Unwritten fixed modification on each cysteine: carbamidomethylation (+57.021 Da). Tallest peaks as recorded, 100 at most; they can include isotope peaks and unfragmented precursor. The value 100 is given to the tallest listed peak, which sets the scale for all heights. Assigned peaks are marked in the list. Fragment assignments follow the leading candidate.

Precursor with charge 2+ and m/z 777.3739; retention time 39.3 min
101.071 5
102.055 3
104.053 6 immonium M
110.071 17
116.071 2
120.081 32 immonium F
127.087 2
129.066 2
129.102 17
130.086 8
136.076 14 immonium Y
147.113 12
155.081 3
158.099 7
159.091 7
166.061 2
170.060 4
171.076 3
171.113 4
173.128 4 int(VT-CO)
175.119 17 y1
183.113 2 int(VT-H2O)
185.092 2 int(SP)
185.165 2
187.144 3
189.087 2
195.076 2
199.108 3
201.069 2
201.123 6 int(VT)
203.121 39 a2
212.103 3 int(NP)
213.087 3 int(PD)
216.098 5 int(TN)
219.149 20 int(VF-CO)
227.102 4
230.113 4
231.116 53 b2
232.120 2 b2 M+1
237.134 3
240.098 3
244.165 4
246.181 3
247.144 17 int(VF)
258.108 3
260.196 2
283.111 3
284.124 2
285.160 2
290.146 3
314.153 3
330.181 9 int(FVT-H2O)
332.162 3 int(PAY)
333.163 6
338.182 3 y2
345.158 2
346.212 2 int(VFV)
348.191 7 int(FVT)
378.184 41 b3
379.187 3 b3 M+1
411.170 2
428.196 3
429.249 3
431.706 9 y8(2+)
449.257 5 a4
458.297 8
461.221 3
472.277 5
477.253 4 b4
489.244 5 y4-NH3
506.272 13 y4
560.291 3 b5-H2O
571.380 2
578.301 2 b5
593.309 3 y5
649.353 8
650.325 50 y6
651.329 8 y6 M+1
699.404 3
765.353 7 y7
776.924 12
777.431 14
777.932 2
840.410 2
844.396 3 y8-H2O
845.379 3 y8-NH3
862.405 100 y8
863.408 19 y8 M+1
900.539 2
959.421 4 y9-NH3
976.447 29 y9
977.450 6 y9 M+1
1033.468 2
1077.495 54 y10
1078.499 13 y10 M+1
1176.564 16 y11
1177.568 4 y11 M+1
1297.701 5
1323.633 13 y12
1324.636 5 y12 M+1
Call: MVFVTNPDGSPAYR (prob. 99%)
Chemical formula: C69H104N18O21S; Monoisotopic mass: 1552.7344 Da; Error: -0.8 ppm; Cleavages seen: 11 of 13; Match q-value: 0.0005; Measured neutral mass: 1552.733 Da; Cleavage: one end was not made by the enzyme; Order taken from the database: M1-V2, P11-A12

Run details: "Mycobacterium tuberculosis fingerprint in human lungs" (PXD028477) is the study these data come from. The study's record names Homo sapiens and Mycobacterium tuberculosis H37Rv. The protein sample was treated with trypsin for digestion. Instrument used: Q Exactive HF-X.